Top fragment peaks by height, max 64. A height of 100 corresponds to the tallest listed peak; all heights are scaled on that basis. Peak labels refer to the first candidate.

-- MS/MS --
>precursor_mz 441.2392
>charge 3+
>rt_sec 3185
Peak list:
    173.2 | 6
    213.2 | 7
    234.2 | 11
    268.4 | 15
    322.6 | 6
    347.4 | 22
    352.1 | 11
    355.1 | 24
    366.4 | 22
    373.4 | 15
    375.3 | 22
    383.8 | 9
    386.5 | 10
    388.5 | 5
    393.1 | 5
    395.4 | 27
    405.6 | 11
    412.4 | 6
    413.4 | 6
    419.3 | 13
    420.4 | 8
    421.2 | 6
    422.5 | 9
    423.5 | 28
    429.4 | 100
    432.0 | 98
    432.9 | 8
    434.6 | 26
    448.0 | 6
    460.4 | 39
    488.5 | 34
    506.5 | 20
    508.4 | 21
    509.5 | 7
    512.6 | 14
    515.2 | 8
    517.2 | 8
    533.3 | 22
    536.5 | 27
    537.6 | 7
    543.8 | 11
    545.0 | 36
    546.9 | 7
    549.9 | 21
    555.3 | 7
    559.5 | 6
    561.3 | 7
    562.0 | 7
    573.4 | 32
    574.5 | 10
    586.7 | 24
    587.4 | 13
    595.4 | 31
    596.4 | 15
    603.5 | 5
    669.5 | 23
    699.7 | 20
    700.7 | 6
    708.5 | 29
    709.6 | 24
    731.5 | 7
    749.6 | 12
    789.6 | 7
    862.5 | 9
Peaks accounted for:
234.2,y2+
347.4,y3+
352.1,y6++
366.4,b8-H2O++
375.3,b8++
395.4,y7++
432.0,b9++
460.4,y4+
488.5,b10++
515.2,b6-H2O+
533.3,b6+
545.0,b11++
573.4,y5+
574.5,y5+ isotope
749.6,b8+
789.6,y7+
862.5,b9+
Best candidate: MTASAASELILSK
Assignment confidence: 99%
Monoisotopic mass: 1320.6959 Da; Precursor mass error: -0.1 ppm; Matched intensity: 38%; Cleavages seen: 6 of 12; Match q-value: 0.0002; Protein match: Calcium-dependent secretion activator 1 (Cadps, Q80TJ1); Position in protein: 256-268; Precursor neutral mass: 1320.696 Da

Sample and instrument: Sample: Mus musculus. Conditions of this sample: run type: fraction series; material: brain; extract: whole proteome, in-gel tryptic digest; fraction: 3. For digestion, trypsin was used. For these measurements the instrument was LTQ Orbitrap and fragmentation was done by CID. Fragment tolerance: 0.5 m/z.